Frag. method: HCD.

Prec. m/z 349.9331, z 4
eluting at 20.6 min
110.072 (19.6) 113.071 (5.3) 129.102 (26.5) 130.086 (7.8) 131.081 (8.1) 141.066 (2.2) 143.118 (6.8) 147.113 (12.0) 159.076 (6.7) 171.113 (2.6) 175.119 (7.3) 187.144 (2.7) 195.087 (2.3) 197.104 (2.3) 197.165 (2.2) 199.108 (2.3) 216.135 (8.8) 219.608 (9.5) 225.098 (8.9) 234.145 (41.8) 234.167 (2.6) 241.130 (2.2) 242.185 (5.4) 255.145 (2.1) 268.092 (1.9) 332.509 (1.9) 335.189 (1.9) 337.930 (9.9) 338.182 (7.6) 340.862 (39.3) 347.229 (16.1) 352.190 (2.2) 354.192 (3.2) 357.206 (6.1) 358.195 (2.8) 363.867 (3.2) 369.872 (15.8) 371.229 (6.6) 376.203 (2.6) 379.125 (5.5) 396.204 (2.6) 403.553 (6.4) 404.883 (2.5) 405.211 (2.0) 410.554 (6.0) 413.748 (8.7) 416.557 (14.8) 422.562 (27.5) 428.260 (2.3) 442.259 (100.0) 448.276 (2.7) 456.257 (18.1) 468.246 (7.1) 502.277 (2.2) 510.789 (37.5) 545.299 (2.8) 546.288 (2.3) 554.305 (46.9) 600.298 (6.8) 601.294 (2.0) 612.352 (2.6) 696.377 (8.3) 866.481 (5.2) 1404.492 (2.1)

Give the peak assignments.
y1+ +R at 175.119; y4+ +PSP at 456.257; y5+ +R at 612.352; y6++ +T at 357.206; y7++ +I at 413.748; y8++ +G at 442.259; y9++ +H at 510.789; y9+++ at 340.862; y10++ +S at 554.305; y10+++ at 369.872; y11+++ +T at 403.553; y12+++ +G at 422.562; y2-NH3+ at 255.145; y6-NH3+ at 696.377; y8-NH3+ at 866.481; y9-NH3++ at 502.277; y10-H2O++ at 545.299; int. GT-CO at 131.081; int. GT-H2O at 141.066; int. GI-CO at 143.118; int. GT at 159.076; int. GI at 171.113; int. HG at 195.087; int. SH-CO at 197.104; int. SH at 225.098; int. GITR at 428.260; H immonium at 110.072

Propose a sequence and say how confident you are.
1. MGTSHGITRPSPR	99%

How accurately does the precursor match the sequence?
The theoretical value, m/z 349.9333, yields a relative error of -0.6 ppm.

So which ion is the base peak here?
The ion at m/z 442.259 is y8++, corresponding to the last 8 residues (GITRPSPR), charge 2+.